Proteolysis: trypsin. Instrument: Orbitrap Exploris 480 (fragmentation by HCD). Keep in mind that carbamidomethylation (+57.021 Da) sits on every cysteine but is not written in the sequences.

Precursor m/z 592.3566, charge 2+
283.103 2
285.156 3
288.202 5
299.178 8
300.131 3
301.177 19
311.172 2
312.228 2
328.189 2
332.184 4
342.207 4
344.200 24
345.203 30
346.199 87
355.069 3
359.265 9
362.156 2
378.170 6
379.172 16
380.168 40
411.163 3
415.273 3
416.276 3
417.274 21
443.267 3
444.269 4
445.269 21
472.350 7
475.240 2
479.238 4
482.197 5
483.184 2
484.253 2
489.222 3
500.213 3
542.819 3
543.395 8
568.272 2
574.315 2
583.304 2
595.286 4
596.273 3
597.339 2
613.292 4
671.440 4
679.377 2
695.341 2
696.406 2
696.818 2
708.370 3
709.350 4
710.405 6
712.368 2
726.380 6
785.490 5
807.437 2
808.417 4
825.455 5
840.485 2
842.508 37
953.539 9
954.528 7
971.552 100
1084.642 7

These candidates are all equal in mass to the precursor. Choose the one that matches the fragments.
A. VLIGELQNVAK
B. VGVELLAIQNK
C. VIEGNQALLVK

VIEGNQALLVK, labeled C.

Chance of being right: 0.99
Fragment assignments:
ion	m/z
y9	971.552
y8	842.508
y9-H2O	953.539
y3	359.265
y5	543.395
y4	472.350
y9-NH3	954.528
y10	1084.642
b8	825.455
y7	785.490
y6	671.440
b8-NH3	808.417
b3	342.207
GNQ internal	300.131
y10 2+	542.819
b7	712.368
b8-H2O	807.437
b7-NH3	695.341